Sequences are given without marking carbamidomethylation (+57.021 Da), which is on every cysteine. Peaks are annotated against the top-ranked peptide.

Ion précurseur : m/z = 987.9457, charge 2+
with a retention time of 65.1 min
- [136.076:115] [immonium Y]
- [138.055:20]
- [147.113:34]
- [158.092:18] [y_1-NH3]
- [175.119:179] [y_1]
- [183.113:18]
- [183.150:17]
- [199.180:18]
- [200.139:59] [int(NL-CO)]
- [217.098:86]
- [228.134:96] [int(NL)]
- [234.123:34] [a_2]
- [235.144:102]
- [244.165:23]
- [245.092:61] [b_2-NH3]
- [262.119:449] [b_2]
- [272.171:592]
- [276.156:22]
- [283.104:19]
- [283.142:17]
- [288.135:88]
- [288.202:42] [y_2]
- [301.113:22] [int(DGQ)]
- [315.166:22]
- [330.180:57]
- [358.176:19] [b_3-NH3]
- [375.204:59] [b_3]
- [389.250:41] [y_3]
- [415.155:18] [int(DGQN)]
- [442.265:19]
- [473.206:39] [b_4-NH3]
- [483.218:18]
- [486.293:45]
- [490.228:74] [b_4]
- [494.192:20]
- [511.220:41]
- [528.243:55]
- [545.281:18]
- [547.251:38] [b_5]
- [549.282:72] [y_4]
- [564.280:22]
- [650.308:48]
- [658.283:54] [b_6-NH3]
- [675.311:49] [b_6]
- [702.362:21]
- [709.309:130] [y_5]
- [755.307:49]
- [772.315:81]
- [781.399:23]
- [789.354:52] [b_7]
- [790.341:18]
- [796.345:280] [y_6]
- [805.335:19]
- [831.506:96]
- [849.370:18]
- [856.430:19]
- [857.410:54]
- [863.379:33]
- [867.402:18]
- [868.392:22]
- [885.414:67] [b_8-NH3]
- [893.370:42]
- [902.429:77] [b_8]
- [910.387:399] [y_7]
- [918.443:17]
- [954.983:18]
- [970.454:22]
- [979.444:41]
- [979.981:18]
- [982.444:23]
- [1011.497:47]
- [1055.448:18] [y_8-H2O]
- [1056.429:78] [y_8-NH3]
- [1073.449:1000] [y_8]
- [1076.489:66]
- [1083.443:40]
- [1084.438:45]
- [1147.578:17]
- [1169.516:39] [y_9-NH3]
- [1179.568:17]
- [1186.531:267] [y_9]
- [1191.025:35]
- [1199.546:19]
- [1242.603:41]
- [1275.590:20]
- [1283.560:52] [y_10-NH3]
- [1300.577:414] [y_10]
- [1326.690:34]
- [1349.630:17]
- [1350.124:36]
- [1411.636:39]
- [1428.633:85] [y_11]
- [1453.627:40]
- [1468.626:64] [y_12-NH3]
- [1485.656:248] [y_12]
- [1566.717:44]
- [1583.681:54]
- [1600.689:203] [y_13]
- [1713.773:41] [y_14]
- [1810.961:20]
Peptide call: FNLDGQNIYNSCCTLR
Estimated probability: 0.99
Other candidates: none found
Modified residues: only the fixed ones | Calculated monoisotopic mass: 1973.8724 Da | Precursor mass error: +2.3 ppm | Explained intensity: 65% | Bonds covered: 14 of 15 | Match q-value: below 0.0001

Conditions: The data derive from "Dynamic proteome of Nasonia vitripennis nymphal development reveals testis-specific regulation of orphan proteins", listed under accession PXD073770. The sample originates from Nasonia vitripennis. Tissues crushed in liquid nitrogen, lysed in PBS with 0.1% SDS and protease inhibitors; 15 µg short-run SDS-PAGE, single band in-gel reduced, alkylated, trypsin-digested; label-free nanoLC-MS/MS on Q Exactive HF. Enzymatic digestion was performed using trypsin. Data were collected on Q Exactive HF.